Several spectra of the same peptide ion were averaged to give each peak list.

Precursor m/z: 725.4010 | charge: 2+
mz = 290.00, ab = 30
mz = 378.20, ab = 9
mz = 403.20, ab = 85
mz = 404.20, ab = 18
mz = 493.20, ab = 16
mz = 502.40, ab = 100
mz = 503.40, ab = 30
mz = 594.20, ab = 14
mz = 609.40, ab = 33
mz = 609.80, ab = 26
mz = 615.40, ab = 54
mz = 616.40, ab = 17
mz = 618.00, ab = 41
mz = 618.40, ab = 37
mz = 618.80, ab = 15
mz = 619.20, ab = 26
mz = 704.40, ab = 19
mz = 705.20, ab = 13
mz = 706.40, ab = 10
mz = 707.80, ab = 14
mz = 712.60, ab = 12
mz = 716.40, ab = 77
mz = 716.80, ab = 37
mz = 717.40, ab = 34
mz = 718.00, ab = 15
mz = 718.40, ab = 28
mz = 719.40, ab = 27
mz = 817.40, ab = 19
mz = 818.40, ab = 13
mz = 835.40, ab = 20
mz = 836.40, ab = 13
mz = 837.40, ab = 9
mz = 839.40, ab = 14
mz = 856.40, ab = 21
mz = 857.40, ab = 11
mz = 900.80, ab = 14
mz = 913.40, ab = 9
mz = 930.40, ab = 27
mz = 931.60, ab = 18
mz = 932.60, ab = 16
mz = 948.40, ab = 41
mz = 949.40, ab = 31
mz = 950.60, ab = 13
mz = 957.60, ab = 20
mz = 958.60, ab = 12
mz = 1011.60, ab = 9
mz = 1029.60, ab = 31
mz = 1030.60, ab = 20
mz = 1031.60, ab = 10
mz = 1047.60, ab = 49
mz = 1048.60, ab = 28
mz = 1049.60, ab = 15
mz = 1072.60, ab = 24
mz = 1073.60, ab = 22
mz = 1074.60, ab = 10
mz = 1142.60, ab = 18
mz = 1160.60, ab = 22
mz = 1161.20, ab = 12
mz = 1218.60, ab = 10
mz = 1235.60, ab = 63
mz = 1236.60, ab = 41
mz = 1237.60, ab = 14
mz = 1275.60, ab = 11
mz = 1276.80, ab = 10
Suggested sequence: TLYDTQLLVLDR
Probability: 0.99
Competing matches: nothing close
Mods: none
Elemental formula: C65H108N16O21
Calculated mass: 1448.7875 Da
Cleavages seen: 9 of 11
From protein: Uricase (uox, Q6DG85)
Position in protein: 232-243
Species: Danio rerio
Interpreted peaks:
290.00	y2
378.20	b3
403.20	y3
404.20	y3 M+1
493.20	b4
502.40	y4
503.40	y4 M+1
594.20	b5
615.40	y5
616.40	y5 M+1
618.40	y10(2+)
704.40	b6-H2O
716.40	p-H2O(2+)
817.40	b7-H2O
835.40	b7
836.40	b7 M+1
856.40	y7
857.40	y7 M+1
930.40	b8-H2O
931.60	b8-H2O M+1
948.40	b8
949.40	b8 M+1
957.60	y8
958.60	y8 M+1
1029.60	b9-H2O
1030.60	b9-H2O M+1
1047.60	b9
1048.60	b9 M+1
1072.60	y9
1142.60	b10-H2O
1160.60	b10
1218.60	y10-NH3
1235.60	y10
1236.60	y10 M+1
1275.60	b11

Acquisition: The sample analysed here came from Danio rerio. Tandem mass spectra were obtained by CID. Fragment m/z values are accurate only to about 0.5.